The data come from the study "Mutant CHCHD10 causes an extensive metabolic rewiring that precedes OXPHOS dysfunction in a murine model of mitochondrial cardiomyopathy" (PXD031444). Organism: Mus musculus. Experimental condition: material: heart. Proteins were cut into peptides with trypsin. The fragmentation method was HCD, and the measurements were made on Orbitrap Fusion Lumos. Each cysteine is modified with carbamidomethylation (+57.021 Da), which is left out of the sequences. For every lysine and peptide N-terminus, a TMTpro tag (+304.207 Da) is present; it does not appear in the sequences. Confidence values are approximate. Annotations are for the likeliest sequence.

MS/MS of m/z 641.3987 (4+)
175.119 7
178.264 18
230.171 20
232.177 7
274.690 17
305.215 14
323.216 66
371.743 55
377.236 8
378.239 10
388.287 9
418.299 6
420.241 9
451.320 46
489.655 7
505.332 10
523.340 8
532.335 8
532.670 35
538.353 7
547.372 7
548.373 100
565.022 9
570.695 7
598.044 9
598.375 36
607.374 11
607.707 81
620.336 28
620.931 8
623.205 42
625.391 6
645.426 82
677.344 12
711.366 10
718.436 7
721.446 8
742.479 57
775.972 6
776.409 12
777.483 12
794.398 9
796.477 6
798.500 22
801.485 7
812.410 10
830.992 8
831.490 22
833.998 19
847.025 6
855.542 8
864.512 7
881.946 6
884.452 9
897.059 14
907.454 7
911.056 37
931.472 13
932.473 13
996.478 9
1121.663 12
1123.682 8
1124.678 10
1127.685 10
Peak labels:
y2: 548.37
y3: 645.43
b8^3: 607.71
y3^2: 323.22
y4: 742.48
y4^2: 371.74
y1: 451.32
b8^2: 911.06
b6^3: 532.67
b6^2: 798.50
y2^2: 274.69
intact tag: 305.22
b7^3: 565.02
b3^2: 620.93
b5^3: 489.66
b7^2: 847.03
Candidate: AKKPEEPQPPPK [99%]
Mods: only the fixed ones
Molecular formula: C93[13C]28H200N20[15N]8O30
Precursor error: -1.2 ppm
Explained intensity: 54%
Organism: Mus musculus
Precursor neutral mass: 2561.566 Da
Residues the ladder does not order: A1-K3, P4-E5